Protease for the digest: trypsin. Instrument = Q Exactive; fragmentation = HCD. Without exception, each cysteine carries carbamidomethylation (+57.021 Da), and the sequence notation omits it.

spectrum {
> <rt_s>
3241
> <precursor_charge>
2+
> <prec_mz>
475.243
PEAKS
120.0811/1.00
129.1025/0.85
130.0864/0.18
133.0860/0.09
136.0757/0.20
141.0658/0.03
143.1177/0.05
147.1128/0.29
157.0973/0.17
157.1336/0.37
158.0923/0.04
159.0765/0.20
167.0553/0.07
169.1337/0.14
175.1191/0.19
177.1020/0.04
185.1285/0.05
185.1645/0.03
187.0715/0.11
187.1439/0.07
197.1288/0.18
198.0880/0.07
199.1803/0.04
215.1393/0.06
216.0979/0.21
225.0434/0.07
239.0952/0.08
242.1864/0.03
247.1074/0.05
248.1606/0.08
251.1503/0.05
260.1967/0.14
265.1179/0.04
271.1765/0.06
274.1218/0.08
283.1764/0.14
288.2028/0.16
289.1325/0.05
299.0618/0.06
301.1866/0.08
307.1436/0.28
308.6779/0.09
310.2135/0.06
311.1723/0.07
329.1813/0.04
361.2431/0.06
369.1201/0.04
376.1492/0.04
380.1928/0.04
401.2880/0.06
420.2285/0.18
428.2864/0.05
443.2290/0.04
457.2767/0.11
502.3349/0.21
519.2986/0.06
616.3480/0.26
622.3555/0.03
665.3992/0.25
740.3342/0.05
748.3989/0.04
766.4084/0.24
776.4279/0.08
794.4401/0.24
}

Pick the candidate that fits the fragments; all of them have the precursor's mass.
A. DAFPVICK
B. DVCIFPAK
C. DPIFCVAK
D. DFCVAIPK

A, i.e. DAFPVICK. Matching the b and y ions to the spectrum gives 7 for A, 1 for B, 1 for C and 2 for D.

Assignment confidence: secure, 99%
Interpreted peaks:
F immonium: 120.0811
y_1-H2O: 129.1025
y_1-NH3: 130.0864
y_1: 147.1128
a_2: 159.0765
b_2: 187.0715
y_2-H2O: 289.1325
y_2: 307.1436
y_5^2+: 308.6779
int. PVI: 310.2135
y_3: 420.2285
y_4: 519.2986
y_5: 616.3480